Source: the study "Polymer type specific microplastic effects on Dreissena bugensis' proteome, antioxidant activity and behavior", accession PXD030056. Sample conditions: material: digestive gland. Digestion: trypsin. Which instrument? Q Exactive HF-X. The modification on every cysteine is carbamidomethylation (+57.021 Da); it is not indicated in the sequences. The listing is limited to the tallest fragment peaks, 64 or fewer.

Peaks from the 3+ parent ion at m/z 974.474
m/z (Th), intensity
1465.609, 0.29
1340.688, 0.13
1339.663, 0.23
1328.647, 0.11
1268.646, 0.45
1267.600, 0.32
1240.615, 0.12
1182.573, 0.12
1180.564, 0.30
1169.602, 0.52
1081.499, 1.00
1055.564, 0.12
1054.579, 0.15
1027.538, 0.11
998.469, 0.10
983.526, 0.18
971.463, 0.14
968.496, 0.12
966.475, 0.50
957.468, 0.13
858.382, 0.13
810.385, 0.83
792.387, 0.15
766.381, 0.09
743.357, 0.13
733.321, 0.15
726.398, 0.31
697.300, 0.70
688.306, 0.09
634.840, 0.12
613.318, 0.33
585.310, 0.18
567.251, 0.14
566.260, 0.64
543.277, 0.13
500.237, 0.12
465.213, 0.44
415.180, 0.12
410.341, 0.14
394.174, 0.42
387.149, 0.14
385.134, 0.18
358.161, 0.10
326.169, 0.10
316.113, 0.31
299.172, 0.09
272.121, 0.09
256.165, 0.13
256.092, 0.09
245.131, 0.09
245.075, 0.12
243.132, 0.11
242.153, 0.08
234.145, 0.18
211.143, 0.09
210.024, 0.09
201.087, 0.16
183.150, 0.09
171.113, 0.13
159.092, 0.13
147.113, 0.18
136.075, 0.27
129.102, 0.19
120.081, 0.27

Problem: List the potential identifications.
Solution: AALEDLLKEADVAEDASVDGVLMTACSK - almost certain, 99%

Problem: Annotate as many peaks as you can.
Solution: y1-H2O at 129.102, y1 at 147.113, internal VA at 171.113, internal EA at 201.087, y2 at 234.145, internal LE at 243.132, internal ED at 245.075, internal LM at 245.131, b3 at 256.165, internal EAD at 316.113, internal LED at 358.161, internal AEDA at 387.149, y3 at 394.174, internal EADV at 415.180, y4 at 465.213, b5 at 500.237, y5 at 566.260, b11++ at 585.310, b6 at 613.318, b12++ at 634.840, y6 at 697.300, b7 at 726.398, b15++ at 792.387, y7 at 810.385, y9 at 966.475, b20-NH3++ at 998.469, b10 at 1054.579, y10 at 1081.499, b11 at 1169.602, y11 at 1180.564, y12 at 1267.600

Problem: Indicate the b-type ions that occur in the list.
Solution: b3, b5, b6, b7, b10, b11, b12 and b15.

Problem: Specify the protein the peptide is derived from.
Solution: Golgi apparatus protein 1 (DPMN_176570, A0A9D4EBJ9, Dreissena polymorpha), residues 482 to 509; it is shared, with other genes numbering 1.